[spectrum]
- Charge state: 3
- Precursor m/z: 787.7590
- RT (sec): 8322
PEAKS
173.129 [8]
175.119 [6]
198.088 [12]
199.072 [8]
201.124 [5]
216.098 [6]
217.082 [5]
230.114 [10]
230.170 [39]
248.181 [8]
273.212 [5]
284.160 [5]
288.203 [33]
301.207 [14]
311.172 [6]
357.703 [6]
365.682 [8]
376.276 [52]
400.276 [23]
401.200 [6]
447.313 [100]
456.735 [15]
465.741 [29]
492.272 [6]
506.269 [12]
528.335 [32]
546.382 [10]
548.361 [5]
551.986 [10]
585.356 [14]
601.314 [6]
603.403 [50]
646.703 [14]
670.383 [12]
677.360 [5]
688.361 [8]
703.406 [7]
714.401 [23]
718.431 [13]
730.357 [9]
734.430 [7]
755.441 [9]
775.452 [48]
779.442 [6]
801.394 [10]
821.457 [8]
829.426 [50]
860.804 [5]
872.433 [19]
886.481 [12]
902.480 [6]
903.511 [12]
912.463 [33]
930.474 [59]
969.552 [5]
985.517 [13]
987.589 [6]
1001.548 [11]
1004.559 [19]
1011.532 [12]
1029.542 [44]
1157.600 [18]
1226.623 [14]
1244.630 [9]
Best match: (tmt)-AVQGEDTVQSLTQGDGVAK(tmt)
Certainty: 99%
Alternative assignments: none in contention
Mods: a TMT 6/10/11-plex tag on the N-terminus and a TMT 6/10/11-plex tag on K19; Formula: C94[13C]8H171N25[15N]2O36; Error: -1.6 ppm; Matched intensity: 72%; Bonds covered: 18 of 18; From protein: Complement C3 (C3, P01024); Species: Homo sapiens; Neutral mass: 2360.255 Da; Termini: one end was not made by the enzyme; Residues whose order the peaks leave open: none
Matched peaks:
int(TV-CO): 173.129
int(QS-H2O): 198.088
int(DT-H2O): 199.072
int(TV): 201.124
int(QS): 216.098
int(DT): 217.082
int(TQ): 230.114
intact tag: 230.170
a1: 273.212
b1: 301.207
y1: 376.276
b2: 400.276
y2: 447.313
b3: 528.335
y3: 546.382
b4: 585.356
y4: 603.403
b5: 714.401
y5: 718.431
y6: 775.452
b6: 829.426
y7-NH3: 886.481
a7: 902.480
y7: 903.511
b7-H2O: 912.463
b7: 930.474
a8: 1001.548
y8: 1004.559
b8-H2O: 1011.532
b8: 1029.542
b9: 1157.600
b10-H2O: 1226.623
b10: 1244.630

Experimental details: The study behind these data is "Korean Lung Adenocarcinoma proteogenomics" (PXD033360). The sample is from Homo sapiens. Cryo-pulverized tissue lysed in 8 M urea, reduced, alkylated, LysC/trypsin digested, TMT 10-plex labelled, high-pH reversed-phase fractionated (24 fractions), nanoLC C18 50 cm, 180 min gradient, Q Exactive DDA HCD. The sample: material: lung tissue; clinical group: never-smoker lung adenocarcinoma without EGFR or ALK alteration; extract: tryptic peptides, high-pH reversed-phase fraction, global proteome; fraction: 1. Protease for the digest: trypsin. MS2 spectra: HCD, acquired on Q Exactive.